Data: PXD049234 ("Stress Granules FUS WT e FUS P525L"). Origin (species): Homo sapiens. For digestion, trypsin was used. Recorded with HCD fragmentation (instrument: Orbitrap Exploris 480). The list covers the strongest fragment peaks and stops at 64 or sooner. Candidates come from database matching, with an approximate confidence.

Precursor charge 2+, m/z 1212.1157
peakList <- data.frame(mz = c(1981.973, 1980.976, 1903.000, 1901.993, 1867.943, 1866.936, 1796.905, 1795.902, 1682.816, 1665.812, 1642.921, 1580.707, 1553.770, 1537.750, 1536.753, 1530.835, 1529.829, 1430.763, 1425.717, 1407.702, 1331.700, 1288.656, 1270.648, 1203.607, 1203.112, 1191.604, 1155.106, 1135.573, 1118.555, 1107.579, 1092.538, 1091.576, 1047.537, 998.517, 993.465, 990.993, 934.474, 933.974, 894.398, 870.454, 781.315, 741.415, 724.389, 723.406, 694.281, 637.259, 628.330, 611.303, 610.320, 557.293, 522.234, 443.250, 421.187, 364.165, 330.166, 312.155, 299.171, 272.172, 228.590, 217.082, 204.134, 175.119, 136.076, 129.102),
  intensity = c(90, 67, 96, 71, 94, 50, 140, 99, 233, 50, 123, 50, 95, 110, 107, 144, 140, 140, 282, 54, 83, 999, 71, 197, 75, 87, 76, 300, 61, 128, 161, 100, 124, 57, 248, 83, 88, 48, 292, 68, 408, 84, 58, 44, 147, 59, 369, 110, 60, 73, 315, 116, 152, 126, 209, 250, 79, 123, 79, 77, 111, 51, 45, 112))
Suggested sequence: DTILNAIEQHPVVVISGDTGC[Carbamidomethyl]GK
Match confidence: 0.99
Also possible: none close
PTMs: carbamidomethylation on C21 | Chemical formula: C103H171N29O36S | Theoretical neutral mass: 2422.2162 Da | Intensity explained: 93% | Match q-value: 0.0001 | Species: Homo sapiens | Measured neutral mass: 2422.217 Da
Identified fragments: y2 at 204.13, y3 at 364.17, y4 at 421.19, y5 at 522.23, y6 at 637.26, y7 at 694.28, y8 at 781.32, y9 at 894.40, y10 at 993.47, y11 at 1092.54, y12 at 1191.60, y13 at 1288.66, y14 at 1425.72, y15 at 1553.77, y16 at 1682.82, y17 at 1795.90, y18 at 1866.94, y18^2 at 933.97, y19 at 1980.98, y19^2 at 990.99, y20^2 at 1047.54, b2 at 217.08, b3 at 330.17, b4 at 443.25, b5 at 557.29, b6 at 628.33, b7 at 741.42, b8 at 870.45, b9 at 998.52, b10 at 1135.57, b12 at 1331.70, b13 at 1430.76, b14 at 1529.83, b15 at 1642.92, b18 at 1901.99, y1-H2O at 129.10, y13-H2O at 1270.65, y14-H2O at 1407.70, y15-NH3 at 1536.75, b3-H2O at 312.16, b6-H2O at 610.32, b6-NH3 at 611.30, b7-H2O at 723.41, b7-NH3 at 724.39, b10-NH3 at 1118.56, a10 at 1107.58, prec-H2O^2 at 1203.11, prec-NH3^2 at 1203.61, internal-LNA at 299.17, y18^2 M+1 at 934.47, b14 M+1 at 1530.84, y15-NH3 M+1 at 1537.75, y17 M+1 at 1796.91, y18 M+1 at 1867.94, b18 M+1 at 1903.00, y19 M+1 at 1981.97